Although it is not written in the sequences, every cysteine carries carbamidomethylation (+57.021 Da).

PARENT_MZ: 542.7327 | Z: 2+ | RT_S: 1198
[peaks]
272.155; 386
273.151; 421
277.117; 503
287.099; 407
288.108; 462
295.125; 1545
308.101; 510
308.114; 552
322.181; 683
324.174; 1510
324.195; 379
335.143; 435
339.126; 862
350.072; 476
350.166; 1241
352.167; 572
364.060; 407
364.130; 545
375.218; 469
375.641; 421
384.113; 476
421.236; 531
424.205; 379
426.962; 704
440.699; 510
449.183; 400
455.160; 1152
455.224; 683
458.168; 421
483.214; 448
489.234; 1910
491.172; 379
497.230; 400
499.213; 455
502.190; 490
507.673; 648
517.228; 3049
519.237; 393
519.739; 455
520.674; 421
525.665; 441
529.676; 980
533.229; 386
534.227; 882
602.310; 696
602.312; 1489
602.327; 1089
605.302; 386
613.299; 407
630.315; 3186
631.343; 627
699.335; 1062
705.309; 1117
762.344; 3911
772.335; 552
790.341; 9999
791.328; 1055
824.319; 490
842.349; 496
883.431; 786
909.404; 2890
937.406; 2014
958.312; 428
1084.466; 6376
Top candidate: GGQHHICFE
Confidence: 99%
PTMs: only the fixed ones
Elemental formula: C46H65N15O14S
Monoisotopic mass: 1083.4556 Da
Precursor error: -4.4 ppm
Backbone bonds with an ion: 6 of 8
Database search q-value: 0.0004
Protein match: Methylmalonyl CoA epimerase (CCNA_02011, A0A0H3C7Z1)
Protein positions: 76-84
Precursor neutral mass: 1083.451 Da
Peptide ends: one end was not made by the enzyme
Order taken from the database: G1-Q3
Identified fragments: 277.117 = y2-H2O, 295.125 = y2, 455.160 = y3, 489.234 = a5, 499.213 = b5-H2O, 517.228 = b5, 534.227 = p-NH3 2+, 602.312 = a6, 630.315 = b6, 705.309 = y5, 762.344 = a7, 772.335 = b7-H2O, 790.341 = b7, 842.349 = y6, 937.406 = b8, 1084.466 = p

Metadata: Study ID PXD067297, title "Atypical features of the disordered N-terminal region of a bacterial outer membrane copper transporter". Source species: Caulobacter vibrioides NA1000. Conditions of this sample: strain: NA1000; medium: PYE. Protease used: trypsin. Data were collected on timsTOF Pro.